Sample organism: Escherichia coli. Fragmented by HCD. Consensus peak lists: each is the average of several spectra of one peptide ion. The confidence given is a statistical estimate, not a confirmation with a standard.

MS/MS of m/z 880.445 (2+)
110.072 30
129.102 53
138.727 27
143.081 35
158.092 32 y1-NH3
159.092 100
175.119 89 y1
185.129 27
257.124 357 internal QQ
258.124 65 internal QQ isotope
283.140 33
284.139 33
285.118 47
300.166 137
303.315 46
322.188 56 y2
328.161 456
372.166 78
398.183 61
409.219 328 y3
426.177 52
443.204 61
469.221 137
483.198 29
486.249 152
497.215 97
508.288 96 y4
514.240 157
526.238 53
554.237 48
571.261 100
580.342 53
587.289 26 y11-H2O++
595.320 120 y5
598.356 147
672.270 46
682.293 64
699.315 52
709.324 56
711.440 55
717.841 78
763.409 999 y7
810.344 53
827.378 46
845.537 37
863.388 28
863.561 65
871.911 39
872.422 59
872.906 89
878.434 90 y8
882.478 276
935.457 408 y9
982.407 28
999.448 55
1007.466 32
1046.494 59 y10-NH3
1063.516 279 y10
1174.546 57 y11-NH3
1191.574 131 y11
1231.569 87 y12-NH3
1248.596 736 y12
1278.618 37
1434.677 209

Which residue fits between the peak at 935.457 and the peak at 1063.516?
The interval measures 128.059 and matches glutamine (Q), residue mass 128.059.

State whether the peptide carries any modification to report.
Modifications to report: none.

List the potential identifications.
AVNARGQQGDPASVSFR, probability 99%

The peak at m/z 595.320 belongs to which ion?
The peak at m/z 595.320 belongs to y5, i.e. the last 5 residues (SVSFR), charge 1+.

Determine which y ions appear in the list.
y1, y2, y3, y4, y5, y7, y8, y9, y10, y11 and y12.

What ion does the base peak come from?
m/z 763.409 is labelled y7, which refers to the last 7 residues (PASVSFR), charge 1+.